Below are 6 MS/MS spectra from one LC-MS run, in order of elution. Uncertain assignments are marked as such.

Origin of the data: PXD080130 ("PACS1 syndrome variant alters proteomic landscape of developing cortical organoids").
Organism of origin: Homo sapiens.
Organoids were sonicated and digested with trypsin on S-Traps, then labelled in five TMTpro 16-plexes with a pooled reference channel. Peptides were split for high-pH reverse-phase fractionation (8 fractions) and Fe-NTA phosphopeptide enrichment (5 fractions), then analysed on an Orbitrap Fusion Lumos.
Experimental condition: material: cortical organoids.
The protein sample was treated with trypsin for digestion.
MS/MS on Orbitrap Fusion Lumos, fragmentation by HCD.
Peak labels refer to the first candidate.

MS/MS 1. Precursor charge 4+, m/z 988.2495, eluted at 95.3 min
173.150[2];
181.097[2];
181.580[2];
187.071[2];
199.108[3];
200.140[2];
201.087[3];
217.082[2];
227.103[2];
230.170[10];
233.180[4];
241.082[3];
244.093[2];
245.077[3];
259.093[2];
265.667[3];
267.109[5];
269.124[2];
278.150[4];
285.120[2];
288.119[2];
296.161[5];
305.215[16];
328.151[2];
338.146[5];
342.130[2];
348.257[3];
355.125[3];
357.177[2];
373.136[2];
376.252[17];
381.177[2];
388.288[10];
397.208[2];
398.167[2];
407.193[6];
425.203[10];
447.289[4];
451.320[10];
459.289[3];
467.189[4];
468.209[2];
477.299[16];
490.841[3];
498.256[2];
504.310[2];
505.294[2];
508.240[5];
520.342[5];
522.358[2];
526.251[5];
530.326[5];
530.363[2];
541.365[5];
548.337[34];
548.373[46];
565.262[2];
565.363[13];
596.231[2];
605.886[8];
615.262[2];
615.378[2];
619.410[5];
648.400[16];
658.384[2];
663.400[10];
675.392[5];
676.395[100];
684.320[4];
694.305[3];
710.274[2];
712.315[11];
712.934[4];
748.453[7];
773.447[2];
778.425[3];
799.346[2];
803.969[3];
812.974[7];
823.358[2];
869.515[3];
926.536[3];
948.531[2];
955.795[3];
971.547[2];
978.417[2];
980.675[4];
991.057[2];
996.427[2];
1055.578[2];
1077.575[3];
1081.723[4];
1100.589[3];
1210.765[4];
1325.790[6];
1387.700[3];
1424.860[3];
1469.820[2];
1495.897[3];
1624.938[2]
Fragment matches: 451.320: y1; 548.373: y2; 980.675: y3; 490.841: y3²⁺; 1081.723: y4; 541.365: y4²⁺; 1210.765: y5; 605.886: y5²⁺; 1325.790: y6; 663.400: y6²⁺; 1424.860: y7; 712.934: y7²⁺; 1495.897: y8; 748.453: y8²⁺; 1624.938: y9; 812.974: y9²⁺; 869.515: y10²⁺; 926.536: y11²⁺; 991.057: y12²⁺; 1055.578: y13²⁺; 376.252: b1; 477.299: b2; 548.337: b3; 676.395: b4; 773.447: b5; 971.547: b7; 1100.589: b8; 1387.700: b11; 530.363: y2-H2O; 803.969: y9-H2O²⁺; 459.289: b2-H2O; 530.326: b3-H2O; 658.384: b4-H2O; 348.257: a1; 520.342: a3; 648.400: a4; 181.097: internal PT-H2O; 187.071: internal GE; 199.108: internal PT; 201.087: internal AE; 217.082: internal ES; 241.082: internal EE-H2O; 244.093: internal EN; 245.077: internal DE; 259.093: internal EE; 278.150: internal PPT-H2O; 288.119: internal ETG; 296.161: internal PPT; 328.151: internal PTE; 355.125: internal EEN-H2O; 357.177: internal ENI; 373.136: internal EEN; 425.203: internal PPTE; 526.251: internal PPTET; 615.262: internal PTETGE; 778.425: internal DETK(tmtpro); 305.215: whole tag
Leading candidate: (tmtpro)-ATAQPPTETGESS(ph)QAEENIEAVDETK(tmtpro)PK(tmtpro)
Match confidence: 50%
Alternative assignments: (tmtpro)-ATAQPPTETGES(ph)SQAEENIEAVDETK(tmtpro)PK(tmtpro) (45%)

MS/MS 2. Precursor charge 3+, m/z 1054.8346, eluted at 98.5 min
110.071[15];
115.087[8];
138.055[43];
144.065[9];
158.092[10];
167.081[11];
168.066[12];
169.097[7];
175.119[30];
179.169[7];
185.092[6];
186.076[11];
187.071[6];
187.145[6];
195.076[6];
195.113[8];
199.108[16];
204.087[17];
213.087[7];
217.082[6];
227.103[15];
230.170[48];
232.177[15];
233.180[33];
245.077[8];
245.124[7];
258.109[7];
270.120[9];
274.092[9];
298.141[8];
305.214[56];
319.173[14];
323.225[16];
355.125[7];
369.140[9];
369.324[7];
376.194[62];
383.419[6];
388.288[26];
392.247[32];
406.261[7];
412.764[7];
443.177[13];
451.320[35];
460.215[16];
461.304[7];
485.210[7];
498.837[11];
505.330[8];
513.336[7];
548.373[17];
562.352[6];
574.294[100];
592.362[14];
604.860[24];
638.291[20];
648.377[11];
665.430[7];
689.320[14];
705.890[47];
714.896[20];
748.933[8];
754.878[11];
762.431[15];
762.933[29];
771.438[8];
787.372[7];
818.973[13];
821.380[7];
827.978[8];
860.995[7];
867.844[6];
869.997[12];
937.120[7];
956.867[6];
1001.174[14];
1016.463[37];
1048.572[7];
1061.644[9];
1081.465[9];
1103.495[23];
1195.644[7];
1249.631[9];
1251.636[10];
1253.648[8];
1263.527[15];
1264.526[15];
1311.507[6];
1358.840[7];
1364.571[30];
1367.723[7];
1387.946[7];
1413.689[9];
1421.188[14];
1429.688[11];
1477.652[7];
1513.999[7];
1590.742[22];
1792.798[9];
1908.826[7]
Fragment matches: 175.119: y1; 319.173: y3; 638.291: y6; 392.247: b1; 505.330: b2; 592.362: b3; 754.878: b8²⁺; 158.092: y1-NH3; 245.124: y2-NH3; 574.294: y6-CH4SO; 689.320: y7-CH4SO; 1016.463: y10-CH4SO; 1103.495: y11-CH4SO; 1263.527: y12-CH4SO; 1364.571: y13-CH4SO; 1477.652: y14-CH4SO; 1590.742: y15-CH4SO; 1792.798: y17-CH4SO; 604.860: b6-H3PO4²⁺; 648.377: b7-H3PO4²⁺; 705.890: b8-H3PO4²⁺; 762.431: b9-H3PO4²⁺; 818.973: b10-H3PO4²⁺; 1249.631: b18-H3PO4²⁺; 305.214: whole tag; 1264.526: y12-CH4SO isotope
Leading candidate: (tmtpro)-SLSK(tmtpro)S(ph)DSDLLTC(cam)SPTEDATM(ox)GSR
Match confidence: 90%
Alternative assignments: (tmtpro)-SLSK(tmtpro)SDS(ph)DLLTC(cam)SPTEDATM(ox)GSR (5%)
Matched intensity: 40%

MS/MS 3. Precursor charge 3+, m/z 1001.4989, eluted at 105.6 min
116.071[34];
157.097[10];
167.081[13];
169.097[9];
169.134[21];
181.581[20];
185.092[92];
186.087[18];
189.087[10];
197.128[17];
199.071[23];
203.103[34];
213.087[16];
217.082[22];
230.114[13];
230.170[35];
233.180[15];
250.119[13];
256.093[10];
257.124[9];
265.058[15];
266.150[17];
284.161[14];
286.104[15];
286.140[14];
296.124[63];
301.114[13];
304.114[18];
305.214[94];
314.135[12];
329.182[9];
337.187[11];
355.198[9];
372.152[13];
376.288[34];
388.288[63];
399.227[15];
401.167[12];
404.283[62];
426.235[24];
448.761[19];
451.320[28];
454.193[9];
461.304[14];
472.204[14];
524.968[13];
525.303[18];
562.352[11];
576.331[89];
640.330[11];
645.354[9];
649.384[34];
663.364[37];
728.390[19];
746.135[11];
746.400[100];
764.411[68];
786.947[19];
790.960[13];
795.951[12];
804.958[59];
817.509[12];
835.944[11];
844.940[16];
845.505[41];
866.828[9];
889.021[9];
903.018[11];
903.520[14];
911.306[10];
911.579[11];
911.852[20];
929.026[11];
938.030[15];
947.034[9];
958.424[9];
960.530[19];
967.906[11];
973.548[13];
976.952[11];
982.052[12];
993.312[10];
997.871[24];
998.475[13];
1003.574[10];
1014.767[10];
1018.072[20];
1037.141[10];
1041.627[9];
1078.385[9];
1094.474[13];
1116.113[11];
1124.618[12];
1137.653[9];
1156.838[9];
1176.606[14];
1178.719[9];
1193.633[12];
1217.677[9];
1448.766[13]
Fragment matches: 116.071: y1; 404.283: b1; 461.304: b2; 576.331: b3; 663.364: b4; 764.411: b5; 960.530: b7; 1176.606: b9; 804.958: b10²⁺; 903.018: b12²⁺; 982.052: b14²⁺; 1124.618: b17²⁺; 185.092: y2-H3PO4; 265.058: y2-H2O; 314.135: y3-H3PO4; 401.167: y4-H3PO4; 472.204: y5-H3PO4; 645.354: b4-H2O; 746.400: b5-H2O; 795.951: b10-H2O²⁺; 973.548: b14-NH3²⁺; 1116.113: b17-NH3²⁺; 376.288: a1; 230.114: internal SAA; 257.124: internal ANA; 266.150: internal PVS-H2O; 284.161: internal PVS; 286.104: internal DST-H2O; 286.140: internal STP; 301.114: internal DAN; 304.114: internal DST; 329.182: internal VSAA; 355.198: internal PVSA; 372.152: internal DANA; 426.235: internal PVSAA; 525.303: internal PVSAAV; 649.384: internal SEK(tmtpro); 845.505: internal PVSEK(tmtpro); 305.214: whole tag; 903.520: b12²⁺ isotope
Leading candidate: (tmtpro)-VGDSTPVSEK(tmtpro)PVSAAVDANASES(ph)P
Match confidence: 55%
Alternative assignments: (tmtpro)-VGDSTPVSEK(tmtpro)PVSAAVDANAS(ph)ESP (40%)

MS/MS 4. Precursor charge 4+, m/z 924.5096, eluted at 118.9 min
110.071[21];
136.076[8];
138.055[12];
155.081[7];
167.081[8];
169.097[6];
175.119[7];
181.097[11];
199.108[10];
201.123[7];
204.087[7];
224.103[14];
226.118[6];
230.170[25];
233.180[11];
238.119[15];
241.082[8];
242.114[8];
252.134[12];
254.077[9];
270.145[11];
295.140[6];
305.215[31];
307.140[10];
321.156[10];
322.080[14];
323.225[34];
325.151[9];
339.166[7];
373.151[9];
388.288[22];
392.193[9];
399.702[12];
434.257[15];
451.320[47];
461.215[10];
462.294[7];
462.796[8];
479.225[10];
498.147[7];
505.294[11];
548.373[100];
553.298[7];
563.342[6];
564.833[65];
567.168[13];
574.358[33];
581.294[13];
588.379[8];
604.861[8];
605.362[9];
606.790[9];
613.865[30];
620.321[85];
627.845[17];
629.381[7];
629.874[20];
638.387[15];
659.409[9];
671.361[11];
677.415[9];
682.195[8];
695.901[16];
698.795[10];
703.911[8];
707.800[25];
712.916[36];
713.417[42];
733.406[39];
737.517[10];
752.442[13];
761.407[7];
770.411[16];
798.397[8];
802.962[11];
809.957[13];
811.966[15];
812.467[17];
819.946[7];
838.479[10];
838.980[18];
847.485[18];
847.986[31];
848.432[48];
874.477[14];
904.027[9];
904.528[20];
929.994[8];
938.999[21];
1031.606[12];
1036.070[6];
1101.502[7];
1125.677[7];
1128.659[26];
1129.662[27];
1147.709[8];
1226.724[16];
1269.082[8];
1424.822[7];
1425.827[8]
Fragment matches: 451.320: y1; 548.373: y2; 677.415: y3; 1031.606: y7; 1128.659: y8; 564.833: y8²⁺; 737.517: b1; 462.294: b3²⁺; 1125.677: b5; 563.342: b5²⁺; 1226.724: b6; 613.865: b6²⁺; 1424.822: b8; 712.916: b8²⁺; 811.966: b10²⁺; 847.485: b11²⁺; 904.027: b12²⁺; 659.409: y3-H2O; 604.861: b6-H2O²⁺; 703.911: b8-H2O²⁺; 752.442: b9-H2O²⁺; 802.962: b10-H2O²⁺; 838.479: b11-H2O²⁺; 224.103: internal PGS-H2O; 226.118: internal APG; 242.114: internal PGS; 252.134: internal PPG; 270.145: internal PTA; 322.080: internal PGS(ph); 339.166: internal SPPG; 581.294: internal PPGSLE; 305.215: whole tag; 462.796: b3²⁺ isotope; 605.362: b6-H2O²⁺ isotope; 713.417: b8²⁺ isotope; 812.467: b10²⁺ isotope; 838.980: b11-H2O²⁺ isotope; 847.986: b11²⁺ isotope; 1129.662: y8 isotope; 1425.827: b8 isotope
Leading candidate: (tmtpro)-K(tmtpro)ADTTTPTPTAILAPGS(ph)PASPPGSLEPK(tmtpro)
Match confidence: 50%
Alternative assignments: (tmtpro)-K(tmtpro)ADTTTPTPTAILAPGSPAS(ph)PPGSLEPK(tmtpro) (35%); something else (15%)

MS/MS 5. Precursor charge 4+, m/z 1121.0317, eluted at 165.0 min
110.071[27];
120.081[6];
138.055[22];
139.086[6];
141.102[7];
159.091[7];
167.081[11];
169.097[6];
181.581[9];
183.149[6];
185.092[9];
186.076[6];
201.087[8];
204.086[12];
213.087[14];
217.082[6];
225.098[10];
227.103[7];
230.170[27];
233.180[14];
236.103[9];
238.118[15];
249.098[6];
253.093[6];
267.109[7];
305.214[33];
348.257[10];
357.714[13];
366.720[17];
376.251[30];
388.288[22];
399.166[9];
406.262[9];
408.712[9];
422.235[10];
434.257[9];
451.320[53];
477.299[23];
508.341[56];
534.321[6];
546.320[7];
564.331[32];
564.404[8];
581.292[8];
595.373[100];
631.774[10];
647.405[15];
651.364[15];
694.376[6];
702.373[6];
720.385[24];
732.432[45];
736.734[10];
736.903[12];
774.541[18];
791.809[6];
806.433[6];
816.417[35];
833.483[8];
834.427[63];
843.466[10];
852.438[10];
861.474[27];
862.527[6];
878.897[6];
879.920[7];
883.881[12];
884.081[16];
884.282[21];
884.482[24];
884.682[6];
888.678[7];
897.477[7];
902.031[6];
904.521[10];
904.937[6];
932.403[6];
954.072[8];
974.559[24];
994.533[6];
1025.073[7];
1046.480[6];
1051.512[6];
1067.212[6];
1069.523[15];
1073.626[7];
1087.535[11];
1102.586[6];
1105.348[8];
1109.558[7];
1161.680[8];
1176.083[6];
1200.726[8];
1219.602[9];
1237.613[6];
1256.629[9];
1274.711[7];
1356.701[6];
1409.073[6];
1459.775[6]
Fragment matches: 451.320: y1; 508.341: y2; 595.373: y3; 732.432: y4; 366.720: y4²⁺; 861.474: y5; 974.559: y6; 1073.626: y7; 1459.775: y11; 376.251: b1; 477.299: b2; 564.331: b3; 651.364: b4; 932.403: b6; 357.714: y4-H2O²⁺; 843.466: y5-H2O; 422.235: y5-H2O²⁺; 546.320: b3-H2O; 720.385: b5-H3PO4; 834.427: b6-H3PO4; 348.257: a1; 141.102: internal PA-CO; 167.081: internal PS-H2O; 169.097: internal PA; 185.092: internal PS; 201.087: internal AE; 213.087: internal PD; 217.082: internal TD; 225.098: internal HS; 249.098: internal EH-H2O; 267.109: internal EH; 399.166: internal PDW; 897.477: internal DWYK(tmtpro); 994.533: internal PDWYK(tmtpro); 1109.558: internal PDWYK(tmtpro)D; 110.071: Imm-H; 120.081: Imm-F; 159.091: Imm-W; 305.214: whole tag
Leading candidate: (tmtpro)-ATSSS(ph)NPSS(ph)PAPDWYK(tmtpro)DFVTDADAEVLEHSGK(tmtpro)
Match confidence: 50%
Alternative assignments: (tmtpro)-ATSSSNPS(ph)S(ph)PAPDWYK(tmtpro)DFVTDADAEVLEHSGK(tmtpro) (10%); (tmtpro)-ATSSS(ph)NPS(ph)SPAPDWYK(tmtpro)DFVTDADAEVLEHSGK(tmtpro) (10%); something else (30%)

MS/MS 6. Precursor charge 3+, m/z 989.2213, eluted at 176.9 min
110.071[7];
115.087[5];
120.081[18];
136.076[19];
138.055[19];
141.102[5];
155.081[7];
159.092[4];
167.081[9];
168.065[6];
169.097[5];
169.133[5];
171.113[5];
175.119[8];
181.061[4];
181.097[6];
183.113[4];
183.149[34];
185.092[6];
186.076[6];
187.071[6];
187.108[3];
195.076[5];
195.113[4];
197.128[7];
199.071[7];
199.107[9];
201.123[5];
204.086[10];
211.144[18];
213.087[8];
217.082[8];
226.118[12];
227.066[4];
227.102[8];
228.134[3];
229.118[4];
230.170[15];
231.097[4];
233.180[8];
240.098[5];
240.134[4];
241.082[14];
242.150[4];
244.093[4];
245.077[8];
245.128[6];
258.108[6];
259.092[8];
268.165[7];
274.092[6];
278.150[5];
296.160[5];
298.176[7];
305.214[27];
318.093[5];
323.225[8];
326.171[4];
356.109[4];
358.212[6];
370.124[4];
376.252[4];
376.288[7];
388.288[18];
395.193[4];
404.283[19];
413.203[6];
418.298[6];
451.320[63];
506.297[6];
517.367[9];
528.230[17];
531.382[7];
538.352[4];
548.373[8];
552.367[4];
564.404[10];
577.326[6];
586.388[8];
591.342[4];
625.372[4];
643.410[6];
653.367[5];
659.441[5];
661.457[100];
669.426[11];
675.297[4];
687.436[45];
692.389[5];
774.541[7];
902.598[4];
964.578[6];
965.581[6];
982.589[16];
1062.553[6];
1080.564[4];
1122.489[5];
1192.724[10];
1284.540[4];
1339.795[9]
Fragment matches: 451.320: y1; 564.404: y2; 661.457: y3; 774.541: y4; 902.598: y6; 404.283: b1; 517.367: b2; 1080.564: b7; 586.388: b3-H2O; 687.436: b4-H3PO4; 982.589: b7-H3PO4; 1062.553: b7-H2O; 1192.724: b9-H3PO4; 1339.795: b10-H3PO4; 376.288: a1; 228.134: internal VGA; 242.150: internal GAI; 278.150: internal PPT-H2O; 296.160: internal PPT; 298.176: internal PIS; 318.093: internal SDD; 358.212: internal PIF; 413.203: internal PISD; 506.297: internal PPTPI; 528.230: internal PISDD; 653.367: internal PPTPIF; 120.081: Imm-F; 305.214: whole tag
Leading candidate: (tmtpro)-VIST(ph)PPTPIFPISDDVGAIPIK(tmtpro)
Match confidence: 65%
Alternative assignments: (tmtpro)-VIS(ph)TPPTPIFPISDDVGAIPIK(tmtpro) (30%)